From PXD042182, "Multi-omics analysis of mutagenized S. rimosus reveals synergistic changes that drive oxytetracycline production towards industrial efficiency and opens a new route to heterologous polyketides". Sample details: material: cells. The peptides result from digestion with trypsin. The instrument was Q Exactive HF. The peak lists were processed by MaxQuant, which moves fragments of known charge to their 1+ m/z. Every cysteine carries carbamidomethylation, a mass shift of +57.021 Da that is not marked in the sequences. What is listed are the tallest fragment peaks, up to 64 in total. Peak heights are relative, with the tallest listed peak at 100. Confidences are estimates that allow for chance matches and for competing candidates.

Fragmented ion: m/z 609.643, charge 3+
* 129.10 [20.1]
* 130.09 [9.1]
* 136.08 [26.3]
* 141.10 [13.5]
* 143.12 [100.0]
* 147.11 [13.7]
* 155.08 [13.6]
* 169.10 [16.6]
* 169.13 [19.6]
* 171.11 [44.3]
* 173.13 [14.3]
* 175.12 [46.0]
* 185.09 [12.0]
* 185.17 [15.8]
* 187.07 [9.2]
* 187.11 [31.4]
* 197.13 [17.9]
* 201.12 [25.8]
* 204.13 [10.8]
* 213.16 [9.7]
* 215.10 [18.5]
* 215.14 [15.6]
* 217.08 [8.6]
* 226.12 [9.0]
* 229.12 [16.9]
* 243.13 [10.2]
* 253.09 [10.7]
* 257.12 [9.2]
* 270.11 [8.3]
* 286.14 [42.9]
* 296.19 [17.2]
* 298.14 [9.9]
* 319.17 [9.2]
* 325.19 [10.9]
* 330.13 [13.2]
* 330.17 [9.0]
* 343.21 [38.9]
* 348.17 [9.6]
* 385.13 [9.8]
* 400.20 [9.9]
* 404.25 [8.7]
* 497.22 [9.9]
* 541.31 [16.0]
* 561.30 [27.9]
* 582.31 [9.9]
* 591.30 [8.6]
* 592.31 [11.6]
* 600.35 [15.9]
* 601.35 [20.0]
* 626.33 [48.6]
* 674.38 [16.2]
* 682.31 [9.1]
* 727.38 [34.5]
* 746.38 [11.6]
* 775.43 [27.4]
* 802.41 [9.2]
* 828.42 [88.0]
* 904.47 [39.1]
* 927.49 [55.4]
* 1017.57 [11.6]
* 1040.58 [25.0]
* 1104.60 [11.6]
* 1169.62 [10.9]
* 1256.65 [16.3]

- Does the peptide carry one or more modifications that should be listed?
  None.

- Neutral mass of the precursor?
  1825.907 Da; that is (m/z − 1.00728) times 3.

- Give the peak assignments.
  143.12 a2; 828.42 y8; 927.49 y9; 171.11 b2; 286.14 b3; 727.38 y7; 1040.58 y10; 129.10 y1-H2O; 1256.65 y12; 541.31 y5; 147.11 y1; 330.13 int(DVD); 1169.62 y11; 130.09 y1-NH3; 330.17 int(SEL); 404.25 y4

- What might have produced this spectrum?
  - GLDVDASELVTGEHSGLK, 0.99